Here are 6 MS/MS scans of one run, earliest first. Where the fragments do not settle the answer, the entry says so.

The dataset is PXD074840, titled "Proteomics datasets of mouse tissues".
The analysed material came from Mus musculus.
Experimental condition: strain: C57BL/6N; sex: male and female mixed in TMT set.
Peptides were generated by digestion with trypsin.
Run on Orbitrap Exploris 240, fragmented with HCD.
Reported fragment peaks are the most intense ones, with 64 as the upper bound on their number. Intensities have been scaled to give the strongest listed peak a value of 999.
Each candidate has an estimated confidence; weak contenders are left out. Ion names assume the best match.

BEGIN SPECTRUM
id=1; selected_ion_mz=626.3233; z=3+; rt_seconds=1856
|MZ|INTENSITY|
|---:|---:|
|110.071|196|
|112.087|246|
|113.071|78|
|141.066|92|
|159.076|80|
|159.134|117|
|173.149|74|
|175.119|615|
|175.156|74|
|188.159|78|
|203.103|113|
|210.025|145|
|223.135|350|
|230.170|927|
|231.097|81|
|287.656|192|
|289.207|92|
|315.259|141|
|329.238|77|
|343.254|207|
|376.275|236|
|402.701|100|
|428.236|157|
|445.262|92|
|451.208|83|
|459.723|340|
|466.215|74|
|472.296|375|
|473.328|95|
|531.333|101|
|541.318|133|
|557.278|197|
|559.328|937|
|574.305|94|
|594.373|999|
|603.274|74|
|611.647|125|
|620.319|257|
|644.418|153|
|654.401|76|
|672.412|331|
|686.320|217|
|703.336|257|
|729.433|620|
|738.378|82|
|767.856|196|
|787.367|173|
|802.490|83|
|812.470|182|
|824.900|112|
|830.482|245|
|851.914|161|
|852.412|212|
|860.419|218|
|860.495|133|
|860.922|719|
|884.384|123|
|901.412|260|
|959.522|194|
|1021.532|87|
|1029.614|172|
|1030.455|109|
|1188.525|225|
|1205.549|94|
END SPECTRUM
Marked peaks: 112.087 is imm. R-NH3; 141.066 is GT-H2O internal; 159.076 is GT internal; 175.119 is y1+; 203.103 is TE-CO internal; 223.135 is y3++; 230.170 is whole tag; 231.097 is TE internal; 287.656 is y4++; 315.259 is a1+; 343.254 is b1+; 402.701 is y6++; 428.236 is y3-NH3+; 445.262 is y3+; 451.208 is y7-NH3++; 459.723 is y7++; 472.296 is b2+; 531.333 is a3+; 541.318 is b3-H2O+; 557.278 is y4-NH3+; 559.328 is b3+; 574.305 is y4+; 603.274 is y10++; 620.319 is p-H2O+++; 644.418 is a4+; 654.401 is b4-H2O+; 672.412 is b4+; 686.320 is y5-NH3+; 729.433 is b5+; 767.856 is y13++; 787.367 is y6-NH3+; 802.490 is a6+; 812.470 is b6-H2O+; 830.482 is b6+; 901.412 is y7-NH3+; 959.522 is b7+; 1030.455 is y8-NH3+; 1188.525 is y10-NH3+; 1205.549 is y10+
Interpretation: [TMT6plex]-LQ[Deamidated]SIGTENTEENRR - 99%
Modified residues: a TMT 6/10/11-plex tag on the N-terminus and deamidation on Q2; Error: -0.5 ppm; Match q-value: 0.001

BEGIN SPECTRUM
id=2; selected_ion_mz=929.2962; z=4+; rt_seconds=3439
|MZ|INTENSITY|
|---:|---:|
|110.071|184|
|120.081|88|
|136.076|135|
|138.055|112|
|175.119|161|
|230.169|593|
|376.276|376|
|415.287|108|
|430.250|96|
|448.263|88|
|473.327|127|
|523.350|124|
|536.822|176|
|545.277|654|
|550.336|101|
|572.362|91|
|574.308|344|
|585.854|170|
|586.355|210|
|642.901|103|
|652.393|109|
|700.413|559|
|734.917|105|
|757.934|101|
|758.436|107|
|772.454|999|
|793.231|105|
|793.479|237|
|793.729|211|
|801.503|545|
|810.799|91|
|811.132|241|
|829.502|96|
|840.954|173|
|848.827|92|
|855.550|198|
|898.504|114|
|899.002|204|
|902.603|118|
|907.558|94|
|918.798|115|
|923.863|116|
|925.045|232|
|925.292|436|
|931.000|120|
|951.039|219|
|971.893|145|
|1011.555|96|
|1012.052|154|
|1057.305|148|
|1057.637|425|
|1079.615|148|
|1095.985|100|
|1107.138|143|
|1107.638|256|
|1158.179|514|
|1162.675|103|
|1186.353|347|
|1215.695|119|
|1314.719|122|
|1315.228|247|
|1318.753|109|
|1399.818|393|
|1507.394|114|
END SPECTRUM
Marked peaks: 120.081 is imm. F; 230.169 is whole tag; 376.276 is y1+; 430.250 is b2+; 536.822 is b6++; 545.277 is b3+; 586.355 is b7++; 642.901 is b8++; 772.454 is y16+++; 801.503 is y5+; 951.039 is y14++; 1158.179 is y16++
Interpretation: [TMT6plex]-AEN[Deamidated]GK[TMT6plex]LVINGK[TMT6plex]PITIFQERDPTNIK[TMT6plex] picked at isotope +1 - 55%

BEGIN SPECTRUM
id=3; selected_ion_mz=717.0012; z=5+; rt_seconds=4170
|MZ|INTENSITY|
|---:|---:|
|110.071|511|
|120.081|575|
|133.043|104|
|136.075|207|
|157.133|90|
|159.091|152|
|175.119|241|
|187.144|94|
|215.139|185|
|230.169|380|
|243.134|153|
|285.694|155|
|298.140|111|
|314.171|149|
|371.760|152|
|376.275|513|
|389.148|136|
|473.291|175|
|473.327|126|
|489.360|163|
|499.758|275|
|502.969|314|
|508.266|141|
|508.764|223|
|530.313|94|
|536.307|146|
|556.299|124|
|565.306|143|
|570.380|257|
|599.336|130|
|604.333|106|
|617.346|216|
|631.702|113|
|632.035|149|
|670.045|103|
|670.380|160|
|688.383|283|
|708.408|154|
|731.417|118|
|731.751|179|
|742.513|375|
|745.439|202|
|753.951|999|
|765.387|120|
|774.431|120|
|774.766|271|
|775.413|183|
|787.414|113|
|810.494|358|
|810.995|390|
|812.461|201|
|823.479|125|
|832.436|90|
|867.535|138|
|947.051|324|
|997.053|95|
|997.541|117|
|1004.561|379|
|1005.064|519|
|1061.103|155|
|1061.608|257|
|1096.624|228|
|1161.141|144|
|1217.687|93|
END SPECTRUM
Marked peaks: 133.043 is imm. C(cam); 175.119 is y1+; 187.144 is TL-CO internal; 215.139 is TL internal; 230.169 is whole tag; 243.134 is LE internal; 314.171 is LEA internal; 371.760 is y4++; 389.148 is LDC[Carbamidomethyl] internal; 473.291 is b2+; 502.969 is y11+++; 508.764 is b9-H2O++; 530.313 is b3+; 565.306 is b10-H2O++; 599.336 is b4-H2O+; 617.346 is b4+; 631.702 is y14+++; 632.035 is y14+++ isotope; 670.045 is y15+++; 670.380 is y15+++ isotope; 688.383 is b5+; 731.417 is y17+++; 731.751 is y17+++ isotope; 742.513 is y4+; 745.439 is y11-NH3++; 753.951 is y11++; 774.431 is y18+++; 774.766 is y18+++ isotope; 775.413 is b6+; 810.494 is y12++; 810.995 is y12++ isotope; 832.436 is b7+; 947.051 is y14++; 1004.561 is y15++; 1005.064 is y15++ isotope; 1061.103 is y16++; 1061.608 is y16++ isotope; 1096.624 is y17++; 1161.141 is y18++; 1217.687 is y19++
Interpretation: K[TMT6plex]DGSASGTTLLEALDC[Carbamidomethyl]ILPPTRPTDK[TMT6plex]PLR - 99%
Modified residues: a TMT 6/10/11-plex tag on K1, carbamidomethylation on C16 and a TMT 6/10/11-plex tag on K26; Error: -0.1 ppm; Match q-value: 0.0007; Protein: Elongation factor 1-alpha 1 (Eef1a1, P10126); Species: Mus musculus

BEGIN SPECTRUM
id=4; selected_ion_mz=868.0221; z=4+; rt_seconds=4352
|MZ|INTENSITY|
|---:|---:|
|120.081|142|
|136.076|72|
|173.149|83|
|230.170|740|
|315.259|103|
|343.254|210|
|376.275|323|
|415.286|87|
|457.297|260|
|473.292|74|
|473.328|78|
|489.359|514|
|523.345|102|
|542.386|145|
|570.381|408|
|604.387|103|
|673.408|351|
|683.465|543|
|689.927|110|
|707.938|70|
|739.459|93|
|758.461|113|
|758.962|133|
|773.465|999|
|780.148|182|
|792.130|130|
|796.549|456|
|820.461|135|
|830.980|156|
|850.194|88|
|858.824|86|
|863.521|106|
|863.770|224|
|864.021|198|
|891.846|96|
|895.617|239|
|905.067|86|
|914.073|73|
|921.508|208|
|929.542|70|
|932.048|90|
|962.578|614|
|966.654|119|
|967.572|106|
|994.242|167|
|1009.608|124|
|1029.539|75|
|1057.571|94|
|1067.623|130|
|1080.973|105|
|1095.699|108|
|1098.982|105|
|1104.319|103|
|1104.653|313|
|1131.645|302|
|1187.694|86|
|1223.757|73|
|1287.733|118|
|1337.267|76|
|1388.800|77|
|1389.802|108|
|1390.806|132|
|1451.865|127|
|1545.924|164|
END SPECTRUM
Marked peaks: 230.170 is whole tag; 315.259 is a1+; 343.254 is b1+; 376.275 is y1+; 415.286 is GK[TMT6plex] internal; 457.297 is b2+; 473.292 is DK[TMT6plex] internal; 489.359 is y2+; 542.386 is a3+; 570.381 is b3+; 604.387 is y3+; 673.408 is y12+++; 683.465 is b4+; 773.465 is y10++; 780.148 is b16+++; 792.130 is y16+++; 796.549 is b5+; 820.461 is y5+; 830.980 is y11++; 850.194 is b18+++; 858.824 is y18+++; 863.521 is p-H2O++++; 863.770 is p-NH3++++; 864.021 is p-NH3++++ isotope; 891.846 is y19+++; 895.617 is b6+; 905.067 is b13++; 921.508 is y6+; 929.542 is y20+++; 962.578 is b14++; 966.654 is b7+; 994.242 is b22+++; 1009.608 is y12++; 1095.699 is b8+; 1131.645 is y8+; 1187.694 is y16++; 1223.757 is b10+; 1287.733 is y18++; 1337.267 is y19++; 1451.865 is b12+; 1545.924 is y10+
Interpretation: [TMT6plex]-LNIIIVAEGAIDK[TMT6plex]N[Deamidated]GK[TMT6plex]PITSEDIK[TMT6plex] - 99%
Modified residues: a TMT 6/10/11-plex tag on the N-terminus, a TMT 6/10/11-plex tag on K13, deamidation on N14, a TMT 6/10/11-plex tag on K16 and a TMT 6/10/11-plex tag on K24; Error: -1.0 ppm; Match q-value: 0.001; Protein: ATP-dependent 6-phosphofructokinase, muscle type (Pfkm, P47857); Species: Mus musculus

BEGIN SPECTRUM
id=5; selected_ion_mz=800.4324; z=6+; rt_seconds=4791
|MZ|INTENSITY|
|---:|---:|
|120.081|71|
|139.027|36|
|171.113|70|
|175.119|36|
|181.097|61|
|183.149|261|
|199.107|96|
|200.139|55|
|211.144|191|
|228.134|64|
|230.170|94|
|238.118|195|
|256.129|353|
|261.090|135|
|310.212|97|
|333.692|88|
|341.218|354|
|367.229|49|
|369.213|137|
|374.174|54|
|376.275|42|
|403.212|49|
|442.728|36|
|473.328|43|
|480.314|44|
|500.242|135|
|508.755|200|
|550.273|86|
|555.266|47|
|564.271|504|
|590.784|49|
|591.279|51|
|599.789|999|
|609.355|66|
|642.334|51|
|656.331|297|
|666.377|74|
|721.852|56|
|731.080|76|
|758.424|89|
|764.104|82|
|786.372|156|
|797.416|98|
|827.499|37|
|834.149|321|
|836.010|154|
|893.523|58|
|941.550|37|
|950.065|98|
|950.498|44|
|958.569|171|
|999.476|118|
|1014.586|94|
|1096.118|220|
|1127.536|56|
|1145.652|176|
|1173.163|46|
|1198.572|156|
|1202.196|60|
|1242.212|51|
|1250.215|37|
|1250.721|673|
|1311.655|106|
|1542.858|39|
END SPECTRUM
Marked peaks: 171.113 is GI internal; 175.119 is y1+; 181.097 is PT-H2O internal; 183.149 is IP-CO internal; 199.107 is PT internal; 200.139 is LN-CO internal; 211.144 is IP internal; 228.134 is LN internal; 230.170 is whole tag; 261.090 is ME internal; 310.212 is PIV internal; 333.692 is b4++; 341.218 is LNL internal; 367.229 is b1+; 369.213 is TGIP internal; 374.174 is IME internal; 403.212 is y3+; 442.728 is b6++; 480.314 is b2+; 500.242 is b7++; 555.266 is b8-H2O++; 564.271 is b8++; 590.784 is b9-H2O++; 591.279 is b9-NH3++; 599.789 is b9++; 609.355 is b3+; 656.331 is b10++; 666.377 is b4+; 721.852 is b11++; 731.080 is y14+++; 764.104 is y15+++; 786.372 is b12++; 797.416 is b5+; 827.499 is y10-NH3++; 834.149 is y17+++; 836.010 is y10++; 893.523 is y11++; 941.550 is y6-NH3+; 950.065 is y12++; 958.569 is y6+; 999.476 is b7+; 1014.586 is y13++; 1096.118 is y14++; 1127.536 is b8+; 1145.652 is y15++; 1198.572 is b9+; 1202.196 is y16++; 1242.212 is y17-NH3++; 1250.721 is y17++; 1311.655 is b10+
Interpretation: [TMT6plex]-HLEGMSDQAIMELNLP[Oxidation]TGIPIVYELDQNLK[TMT6plex]PTK[TMT6plex]PMR picked at isotope +2 - 70% / [TMT6plex]-HLEGMSDQAIMELNLPTGIP[Oxidation]IVYELDQNLK[TMT6plex]PTK[TMT6plex]PMR picked at isotope +2 - 10% / [TMT6plex]-HLEGMSDQAIM[Oxidation]ELN[Deamidated]LPTGIPIVYELDQNLK[TMT6plex]PTK[TMT6plex]PMR picked at isotope +1 - 5%
Protein: Phosphoglycerate mutase 2 (Pgam2, O70250); Species: Mus musculus

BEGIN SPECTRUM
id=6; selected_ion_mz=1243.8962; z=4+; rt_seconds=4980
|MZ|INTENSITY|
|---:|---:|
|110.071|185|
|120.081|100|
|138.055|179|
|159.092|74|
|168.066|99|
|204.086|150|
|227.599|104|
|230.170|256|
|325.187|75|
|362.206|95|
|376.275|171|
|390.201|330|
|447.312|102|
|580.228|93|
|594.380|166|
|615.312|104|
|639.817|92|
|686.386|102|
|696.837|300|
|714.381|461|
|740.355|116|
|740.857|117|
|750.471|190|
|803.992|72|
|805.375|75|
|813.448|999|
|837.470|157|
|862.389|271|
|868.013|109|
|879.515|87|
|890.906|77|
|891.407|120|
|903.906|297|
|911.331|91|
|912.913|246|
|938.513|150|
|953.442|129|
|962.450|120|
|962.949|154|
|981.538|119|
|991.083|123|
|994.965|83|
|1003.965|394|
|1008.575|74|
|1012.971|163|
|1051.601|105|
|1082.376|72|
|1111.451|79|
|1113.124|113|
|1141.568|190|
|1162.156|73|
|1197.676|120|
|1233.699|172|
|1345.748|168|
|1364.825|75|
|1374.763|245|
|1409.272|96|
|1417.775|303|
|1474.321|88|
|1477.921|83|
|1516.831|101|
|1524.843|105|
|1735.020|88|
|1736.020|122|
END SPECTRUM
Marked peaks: 110.071 is imm. H; 120.081 is imm. F; 230.170 is whole tag; 325.187 is PAGV internal; 362.206 is a1+; 376.275 is y1+; 390.201 is b1+; 447.312 is y2+; 580.228 is PAC[Carbamidomethyl]HN internal; 594.380 is y3+; 615.312 is b4+; 639.817 is b10++; 686.386 is a5+; 696.837 is b11++; 714.381 is b5+; 740.355 is b12++; 740.857 is b12++ isotope; 750.471 is y5+; 813.448 is b6+; 862.389 is b14++; 868.013 is y11++; 879.515 is y6+; 903.906 is b15-H2O++; 912.913 is b15++; 953.442 is b16-H2O++; 962.450 is b16++; 962.949 is b16++ isotope; 981.538 is b8+; 991.083 is y13++; 1003.965 is b17-H2O++; 1012.971 is b17++; 1141.568 is b9+; 1162.156 is y16++; 1197.676 is y17++; 1345.748 is y20++; 1364.825 is y8+; 1409.272 is y22-NH3++; 1417.775 is y22++; 1474.321 is y23++; 1477.921 is y9+; 1524.843 is y24++; 1735.020 is y11+; 1736.020 is y11+ isotope
Interpretation: [TMT6plex]-C[Carbamidomethyl]PAGVVPAC[Carbamidomethyl]HNSEDTVTISGPQAAVNEFVEQLK[TMT6plex]QEGVFAK[TMT6plex] picked at isotope +1 - 99%
Modified residues: a TMT 6/10/11-plex tag on the N-terminus, carbamidomethylation on C1, carbamidomethylation on C9, a TMT 6/10/11-plex tag on K33 and a TMT 6/10/11-plex tag on K40; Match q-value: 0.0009; Protein: Fatty acid synthase (Fasn, P19096); Species: Mus musculus